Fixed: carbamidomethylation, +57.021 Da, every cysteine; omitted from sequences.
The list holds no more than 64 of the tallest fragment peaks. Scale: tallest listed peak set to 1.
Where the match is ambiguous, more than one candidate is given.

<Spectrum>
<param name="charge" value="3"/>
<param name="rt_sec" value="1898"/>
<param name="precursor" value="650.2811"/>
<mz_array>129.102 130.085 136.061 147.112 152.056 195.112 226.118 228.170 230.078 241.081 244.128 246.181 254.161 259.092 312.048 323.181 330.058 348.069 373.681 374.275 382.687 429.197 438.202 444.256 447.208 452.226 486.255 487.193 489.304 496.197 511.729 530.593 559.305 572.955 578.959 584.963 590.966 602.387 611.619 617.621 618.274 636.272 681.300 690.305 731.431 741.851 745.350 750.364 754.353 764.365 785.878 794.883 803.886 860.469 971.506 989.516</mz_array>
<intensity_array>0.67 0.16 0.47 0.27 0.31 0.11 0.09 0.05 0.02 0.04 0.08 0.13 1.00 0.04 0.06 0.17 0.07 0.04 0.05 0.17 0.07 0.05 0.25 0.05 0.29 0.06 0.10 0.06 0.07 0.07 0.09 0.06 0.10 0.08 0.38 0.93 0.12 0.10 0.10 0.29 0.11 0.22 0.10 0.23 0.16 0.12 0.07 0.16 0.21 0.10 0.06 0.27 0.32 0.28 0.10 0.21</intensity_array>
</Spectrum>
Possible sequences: {"RPS[Phospho]ES[Phospho]DKEEELDKVK": "99%"}
Mods: phosphorylation on S3 and phosphorylation on S5
Monoisotopic mass: 1947.8228 Da
Precursor error: -0.7 ppm
Bonds covered: 10 of 14
Protein match: A-kinase anchor protein 12 (Akap12, Q9WTQ5)
Position in protein: 611-625
Taxon: Mus musculus
Peak identities: b2 (254.161) | y1-H2O (129.102) | precursor-H3PO4+++ (617.621) | y7 (860.469) | y1 (147.112) | y8 (989.516) | y3 (374.275) | b3-H3PO4 (323.181) | y1-NH3 (130.085) | y6 (731.431) | y2 (246.181) | y5 (602.387) | y9++ (559.305) | y8-H2O++ (486.255) | y8-H2O (971.506) | y4 (489.304) | b8-H3PO4++ (496.197) | b4-H3PO4 (452.226) | y2-H2O (228.170)

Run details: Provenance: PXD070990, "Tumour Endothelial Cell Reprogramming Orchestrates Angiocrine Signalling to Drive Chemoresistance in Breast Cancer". Source organism: Mus musculus. The study asks how doxorubicin-induced reprogramming of tumour endothelial cells alters angiocrine signalling and promotes chemoresistance in the MMTV-PyMT mouse breast cancer model. For phosphoproteomics, MMTV-PyMT tumour-derived cancer cells were primed with conditioned media from tumour endothelial cells treated with vehicle or doxorubicin, then treated with vehicle (PBS) or doxorubicin for 45 minutes or 2 days. Experimental condition: strain: MMTV-PyMT tumour-derived cancer cells; material: cultured tumour epithelial cells; time: 2 days; extract: phosphopeptides (TiO2 enrichment). The proteins had been digested by trypsin. Instrument | Q Exactive.